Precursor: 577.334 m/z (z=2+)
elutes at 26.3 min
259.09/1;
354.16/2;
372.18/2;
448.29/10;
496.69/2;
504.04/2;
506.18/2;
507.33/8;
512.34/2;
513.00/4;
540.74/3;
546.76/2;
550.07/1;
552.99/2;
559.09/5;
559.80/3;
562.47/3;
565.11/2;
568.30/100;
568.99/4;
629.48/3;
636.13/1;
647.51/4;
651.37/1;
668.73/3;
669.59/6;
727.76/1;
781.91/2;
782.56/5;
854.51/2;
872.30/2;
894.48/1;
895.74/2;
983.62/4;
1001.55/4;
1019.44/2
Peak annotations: 507.33 is y4, 669.59 is y5 +R[Label:13C(6)], 782.56 is y6 +L, 895.74 is y7 +L, 448.29 is y7++, 513.00 is y8++ +E, 647.51 is b5, 1001.55 is b8 +PQE, 504.04 is y8-H2O++, 629.48 is b5-H2O, 983.62 is b8-H2O, 568.30 is parent-H2O++
Peptide: EELLR[Label:13C(6)]PQEK[Label:13C(6)]
Match probability: 99%
Other candidates: none close
Modifications: a heavy SILAC label on R5 and a heavy SILAC label on K9; Monoisotopic mass: 1152.6541 Da; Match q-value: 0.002; Observed mass: 1152.653 Da

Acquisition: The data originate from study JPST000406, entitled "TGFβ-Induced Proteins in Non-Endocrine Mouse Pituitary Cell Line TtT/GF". Species sampled: Mus musculus. Digested with trypsin. Mass spectrometer used: LTQ Orbitrap. Low-resolution MS/MS; allow 0.5 m/z on fragment masses.